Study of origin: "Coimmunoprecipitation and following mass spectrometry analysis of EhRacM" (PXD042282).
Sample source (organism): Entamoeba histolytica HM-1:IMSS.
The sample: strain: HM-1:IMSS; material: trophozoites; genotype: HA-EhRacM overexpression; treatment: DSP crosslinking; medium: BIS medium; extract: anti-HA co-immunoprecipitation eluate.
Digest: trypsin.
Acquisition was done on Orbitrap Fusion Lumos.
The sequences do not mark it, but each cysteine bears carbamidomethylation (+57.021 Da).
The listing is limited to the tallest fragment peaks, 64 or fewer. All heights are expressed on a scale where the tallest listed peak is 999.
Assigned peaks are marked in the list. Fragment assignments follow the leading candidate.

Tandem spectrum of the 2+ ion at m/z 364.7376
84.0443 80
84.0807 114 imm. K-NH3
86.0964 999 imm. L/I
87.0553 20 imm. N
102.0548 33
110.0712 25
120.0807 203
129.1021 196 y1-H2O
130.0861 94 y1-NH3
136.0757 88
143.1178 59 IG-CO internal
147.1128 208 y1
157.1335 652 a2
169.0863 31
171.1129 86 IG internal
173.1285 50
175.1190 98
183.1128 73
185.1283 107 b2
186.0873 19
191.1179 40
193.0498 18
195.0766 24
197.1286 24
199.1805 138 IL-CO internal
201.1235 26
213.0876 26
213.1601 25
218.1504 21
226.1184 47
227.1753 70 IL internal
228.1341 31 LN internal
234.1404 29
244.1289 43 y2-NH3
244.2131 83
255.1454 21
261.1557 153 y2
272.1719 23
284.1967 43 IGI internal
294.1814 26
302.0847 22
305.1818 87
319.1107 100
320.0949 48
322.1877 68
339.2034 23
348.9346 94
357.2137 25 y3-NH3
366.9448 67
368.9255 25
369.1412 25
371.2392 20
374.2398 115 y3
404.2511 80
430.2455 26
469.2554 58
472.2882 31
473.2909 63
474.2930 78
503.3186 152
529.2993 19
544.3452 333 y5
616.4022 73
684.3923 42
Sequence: AIGILNK
How sure: 90%
PTMs: none | Formula: C33H61N9O9 | Precursor mass error: +2.0 ppm | Share of listed intensity explained: 60% | Bond coverage: 4 of 6 | Precursor neutral mass: 727.461 Da | Order not fixed by the main ion series: A1-I2, G3-I4